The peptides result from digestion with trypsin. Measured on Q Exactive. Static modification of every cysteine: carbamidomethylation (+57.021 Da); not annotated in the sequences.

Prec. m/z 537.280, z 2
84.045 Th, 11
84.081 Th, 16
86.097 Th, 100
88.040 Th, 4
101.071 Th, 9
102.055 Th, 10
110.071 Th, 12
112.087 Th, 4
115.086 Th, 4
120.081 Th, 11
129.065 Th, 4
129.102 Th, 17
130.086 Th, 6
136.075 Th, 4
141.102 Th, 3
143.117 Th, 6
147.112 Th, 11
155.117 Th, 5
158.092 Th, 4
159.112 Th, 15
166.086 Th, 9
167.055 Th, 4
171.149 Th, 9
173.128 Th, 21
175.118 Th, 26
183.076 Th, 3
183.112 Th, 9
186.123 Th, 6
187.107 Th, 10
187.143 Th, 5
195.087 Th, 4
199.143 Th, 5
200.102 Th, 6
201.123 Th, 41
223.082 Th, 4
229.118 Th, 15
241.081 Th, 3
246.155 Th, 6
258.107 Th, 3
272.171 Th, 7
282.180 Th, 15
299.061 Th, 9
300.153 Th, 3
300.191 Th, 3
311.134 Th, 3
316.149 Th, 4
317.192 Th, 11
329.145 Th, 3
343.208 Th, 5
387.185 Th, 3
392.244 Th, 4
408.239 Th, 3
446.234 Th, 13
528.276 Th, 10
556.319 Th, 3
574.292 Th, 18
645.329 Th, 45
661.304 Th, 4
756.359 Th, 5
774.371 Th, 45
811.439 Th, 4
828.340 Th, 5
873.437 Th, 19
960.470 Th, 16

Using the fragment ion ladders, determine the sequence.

Precursor neutral mass is 1072.545 Da (m/z 537.280, charge state 2+).

y series, read from the C-terminus, starting from water plus a proton (19.018):
y1 175.118: +156.100 = R
y2 246.155: +71.037 = A
y3 317.192: +71.037 = A
y4 446.234: +129.042 = E
y5 574.292: +128.058 = Q
y6 645.329: +71.037 = A
y7 774.371: +129.042 = E
y8 873.437: +99.066 = V
y9 960.470: +87.033 = S
Going from the last y ion to the whole peptide (MH+): 113.08 = L/I

b series, reading in from the N-terminus, initial value a proton (1.007):
b2 201.123: +200.116 = a gap that fits L/I + S, or T + V (order open)
b3 300.191: +99.068 = V

LSVEAQEAAR, calculated mass 1072.551 Da, is the peptide that was matched. The steps do not tell L from I, so the letters chosen there are not shown by the ladders.

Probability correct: 99%
Labelled peaks: imm E-H2O 84.045; imm L/I 86.097; imm Q 101.071; imm E 102.055; imm R-NH3 112.087; y1-NH3 158.092; int. SV-CO 159.112; a2 173.128; y1 175.118; b2-H2O 183.112; int. SV 187.107; int. AQ 200.102; b2 201.123; int. VE 229.118; y2 246.155; int. QE 258.107; b3-H2O 282.180; int. VEA 300.153; b3 300.191; int. EAQ-H2O 311.134; int. SVE 316.149; y3 317.192; int. EAQ 329.145; int. SVEA 387.185; y4 446.234; p-H2O²⁺ 528.276; y5 574.292; y6 645.329; y7-H2O 756.359; y7 774.371; y8 873.437; y9 960.470